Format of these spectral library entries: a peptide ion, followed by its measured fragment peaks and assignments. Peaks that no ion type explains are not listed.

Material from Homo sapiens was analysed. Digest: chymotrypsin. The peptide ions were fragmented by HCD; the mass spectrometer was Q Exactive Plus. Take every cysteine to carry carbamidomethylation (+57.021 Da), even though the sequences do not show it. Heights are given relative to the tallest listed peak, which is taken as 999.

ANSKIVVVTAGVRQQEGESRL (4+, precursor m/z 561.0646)
mz 101.071 intens 51 "imm. Q" | mz 129.102 intens 165 "internal GV-28" | mz 132.102 intens 171 "y1" | mz 145.097 intens 132 "internal TA-28" | mz 157.097 intens 35 "internal GV" | mz 171.149 intens 39 "internal VV-28" |
mz 173.093 intens 66 "internal TA" | mz 173.128 intens 40 "internal VT-28" | mz 183.113 intens 44 "internal VT-18" | mz 186.087 intens 68 "b2" | mz 199.144 intens 35 "internal VV" | mz 201.124 intens 45 "internal VT" |
mz 216.135 intens 47 "internal SK" | mz 375.235 intens 165 "y3" | mz 401.213 intens 36 "b4" | mz 447.775 intens 48 "b9-18^2+" | mz 514.297 intens 93 "b5" | mz 551.783 intens 63 "y9^2+" |
mz 556.808 intens 49 "p-17^4+" | mz 596.340 intens 36 "b6-17" | mz 601.319 intens 93 "y10^2+" | mz 613.368 intens 304 "b6" | mz 621.312 intens 42 "y11-17^2+" | mz 629.829 intens 914 "y11^2+" |
mz 656.831 intens 36 "y12-17^2+" | mz 665.347 intens 800 "y12^2+" | mz 690.341 intens 43 "y6" | mz 695.405 intens 36 "b7-17" | mz 704.056 intens 37 "b20^3+" | mz 707.361 intens 62 "y13-17^2+" |
mz 712.436 intens 459 "b7" | mz 715.871 intens 999 "y13^2+" | mz 756.398 intens 69 "y14-18^2+" | mz 765.405 intens 230 "y14^2+" | mz 805.935 intens 50 "y15-18^2+" | mz 811.508 intens 83 "b8" |
mz 814.932 intens 42 "y15^2+" | mz 815.440 intens 49 "y15^2+ iso1" | mz 855.464 intens 43 "y16-18^2+" | mz 864.471 intens 36 "y16^2+"
Assignment confidence: 0.99

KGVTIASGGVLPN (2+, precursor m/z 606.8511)
mz 133.061 intens 56 "y1" | mz 173.128 intens 110 "internal VT-28" | mz 187.144 intens 40 "internal TI-28" | mz 197.128 intens 30 "internal TI-18" | mz 201.123 intens 47 "internal VT" | mz 213.086 intens 123 "y2-17" |
mz 215.138 intens 28 "internal TI" | mz 230.113 intens 999 "y2" | mz 343.196 intens 43 "y3" | mz 481.313 intens 16 "b5-18" | mz 499.323 intens 24 "b5" | mz 771.434 intens 50 "b9" |
mz 852.485 intens 17 "b10-18" | mz 870.503 intens 207 "b10" | mz 965.570 intens 37 "b11-18" | mz 983.588 intens 253 "b11"
Assignment confidence: 0.99

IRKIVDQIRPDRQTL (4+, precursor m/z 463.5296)
mz 132.102 intens 136 "y1" | mz 247.184 intens 114 "b4-18^2+" | mz 253.167 intens 108 "b2-17" | mz 256.190 intens 165 "b4^2+" | mz 398.288 intens 269 "b3" | mz 435.259 intens 351 "y14^4+" |
mz 435.508 intens 198 "y14^4+ iso1" | mz 459.276 intens 77 "p-17^4+" | mz 483.380 intens 94 "a4" | mz 499.791 intens 175 "y8^2+" | mz 511.372 intens 140 "b4" | mz 517.311 intens 100 "y4" |
mz 555.310 intens 155 "y9-17^2+" | mz 563.821 intens 548 "y9^2+" | mz 580.005 intens 77 "y14^3+" | mz 621.335 intens 999 "y10^2+" | mz 670.869 intens 490 "y11^2+"
Assignment confidence: 0.99

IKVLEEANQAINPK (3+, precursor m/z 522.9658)
mz 101.071 intens 165 "imm. Q" | mz 102.055 intens 170 "imm. E" | mz 129.102 intens 999 "y1-18" | mz 147.112 intens 89 "y1" | mz 226.155 intens 118 "y2-18" | mz 242.186 intens 150 "b2" |
mz 244.165 intens 554 "y2" | mz 341.182 intens 129 "y3-17" | mz 341.254 intens 93 "b3" | mz 358.208 intens 371 "y3" | mz 449.258 intens 68 "b8^2+" | mz 454.264 intens 64 "y4-17" |
mz 471.292 intens 429 "y4" | mz 542.330 intens 462 "y5" | mz 653.364 intens 153 "y6-17" | mz 670.388 intens 175 "y6" | mz 712.426 intens 89 "b6" | mz 767.407 intens 59 "y7-17" |
mz 783.458 intens 123 "b7" | mz 784.433 intens 133 "y7" | mz 897.511 intens 80 "b8"
Assignment confidence: 0.99